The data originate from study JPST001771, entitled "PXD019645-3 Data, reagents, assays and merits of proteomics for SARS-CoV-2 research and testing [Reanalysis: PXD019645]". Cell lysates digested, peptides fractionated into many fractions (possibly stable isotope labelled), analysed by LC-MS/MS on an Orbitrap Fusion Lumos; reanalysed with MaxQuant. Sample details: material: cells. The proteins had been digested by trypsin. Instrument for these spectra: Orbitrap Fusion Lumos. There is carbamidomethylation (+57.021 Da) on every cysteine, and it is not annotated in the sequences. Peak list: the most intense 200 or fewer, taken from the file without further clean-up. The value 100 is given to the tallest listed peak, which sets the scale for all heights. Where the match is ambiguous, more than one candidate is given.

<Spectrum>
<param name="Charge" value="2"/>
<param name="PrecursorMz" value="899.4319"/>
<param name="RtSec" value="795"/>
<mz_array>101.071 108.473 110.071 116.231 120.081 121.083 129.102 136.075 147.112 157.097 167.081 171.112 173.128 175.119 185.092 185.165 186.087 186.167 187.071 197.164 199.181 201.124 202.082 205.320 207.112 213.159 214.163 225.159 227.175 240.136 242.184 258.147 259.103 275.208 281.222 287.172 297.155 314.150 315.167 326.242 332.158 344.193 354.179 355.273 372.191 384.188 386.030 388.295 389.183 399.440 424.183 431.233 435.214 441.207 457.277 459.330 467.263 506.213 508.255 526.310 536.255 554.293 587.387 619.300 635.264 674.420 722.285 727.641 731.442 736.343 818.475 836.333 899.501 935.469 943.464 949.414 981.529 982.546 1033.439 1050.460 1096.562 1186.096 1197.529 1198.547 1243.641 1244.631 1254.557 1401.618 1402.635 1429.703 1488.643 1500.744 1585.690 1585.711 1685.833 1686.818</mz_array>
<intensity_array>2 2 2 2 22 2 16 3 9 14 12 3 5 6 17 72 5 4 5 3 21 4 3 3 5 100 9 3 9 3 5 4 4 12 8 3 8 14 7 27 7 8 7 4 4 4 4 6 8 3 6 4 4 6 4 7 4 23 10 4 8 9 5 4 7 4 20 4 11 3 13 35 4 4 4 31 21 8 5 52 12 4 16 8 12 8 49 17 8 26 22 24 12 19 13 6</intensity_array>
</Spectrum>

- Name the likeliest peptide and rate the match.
  1. VLPSFGFTLNSEGCNR, probability 99%

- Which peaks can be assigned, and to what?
  120.081 = imm. F; 121.083 = imm. F isotope; 157.097 = PS-CO internal; 167.081 = PS-H2O internal; 175.119 = y1; 185.092 = PS internal; 185.165 = a2; 186.167 = a2 isotope; 187.071 = EG internal; 202.082 = NS internal; 213.159 = b2; 214.163 = b2 isotope; 297.155 = LNS-H2O internal; 314.150 = PSF-H2O internal; 315.167 = LNS internal; 332.158 = PSF internal; 389.183 = PSFG internal; 506.213 = y4; 722.285 = y6; 836.333 = y7; 949.414 = y8; 1033.439 = y9-NH3; 1050.460 = y9; 1197.529 = y10; 1254.557 = y11; 1401.618 = y12; 1488.643 = y13; 1585.711 = y14

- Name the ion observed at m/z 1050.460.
  It is y9 at m/z 1050.460: the last 9 residues (TLNSEGCNR), charge 1+.

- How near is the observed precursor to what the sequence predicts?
  That is an error of -1.3 ppm, since the calculated m/z is 899.4331.

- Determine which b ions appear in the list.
  b2.